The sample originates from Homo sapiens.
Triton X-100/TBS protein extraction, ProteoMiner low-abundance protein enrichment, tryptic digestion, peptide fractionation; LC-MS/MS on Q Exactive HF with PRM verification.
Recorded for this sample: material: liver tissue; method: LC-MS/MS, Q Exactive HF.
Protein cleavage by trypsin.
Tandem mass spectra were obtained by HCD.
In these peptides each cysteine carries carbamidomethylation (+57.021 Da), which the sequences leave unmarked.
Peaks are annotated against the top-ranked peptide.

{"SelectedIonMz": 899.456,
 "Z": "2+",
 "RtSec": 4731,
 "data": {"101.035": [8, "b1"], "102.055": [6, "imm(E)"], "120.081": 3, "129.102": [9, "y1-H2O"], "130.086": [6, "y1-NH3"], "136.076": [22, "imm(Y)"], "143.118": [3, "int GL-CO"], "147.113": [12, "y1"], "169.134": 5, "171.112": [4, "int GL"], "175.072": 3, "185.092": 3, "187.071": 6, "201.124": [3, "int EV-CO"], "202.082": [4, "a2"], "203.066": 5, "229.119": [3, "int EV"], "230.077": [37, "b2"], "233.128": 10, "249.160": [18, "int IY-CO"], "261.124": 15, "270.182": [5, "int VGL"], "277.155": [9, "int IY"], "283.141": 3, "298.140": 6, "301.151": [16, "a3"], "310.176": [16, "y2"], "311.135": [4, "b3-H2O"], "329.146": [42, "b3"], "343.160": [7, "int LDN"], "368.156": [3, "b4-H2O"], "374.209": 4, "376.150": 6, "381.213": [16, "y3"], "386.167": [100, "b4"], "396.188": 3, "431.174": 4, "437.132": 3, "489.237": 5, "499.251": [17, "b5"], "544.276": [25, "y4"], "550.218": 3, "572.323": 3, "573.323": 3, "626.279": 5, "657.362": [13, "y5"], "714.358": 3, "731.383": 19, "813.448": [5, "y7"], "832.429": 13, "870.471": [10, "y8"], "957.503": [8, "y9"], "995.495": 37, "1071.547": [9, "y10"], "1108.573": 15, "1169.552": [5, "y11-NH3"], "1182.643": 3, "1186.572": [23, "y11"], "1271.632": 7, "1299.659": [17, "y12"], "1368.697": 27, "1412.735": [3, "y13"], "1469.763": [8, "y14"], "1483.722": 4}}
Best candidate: [+43.0058]-GEVGLLDNSGGVIYAYK
Estimated confidence: firm, 99%
Competing matches: none in contention
Formula: C80H124N20O27 | Intensity explained: 68% | Backbone bonds with an ion: 15 of 16 | Protein: Peroxisomal sarcosine oxidase (PIPOX, Q9P0Z9) | Protein positions: 137-153 | Species: Homo sapiens | Order taken from the database: G11-V12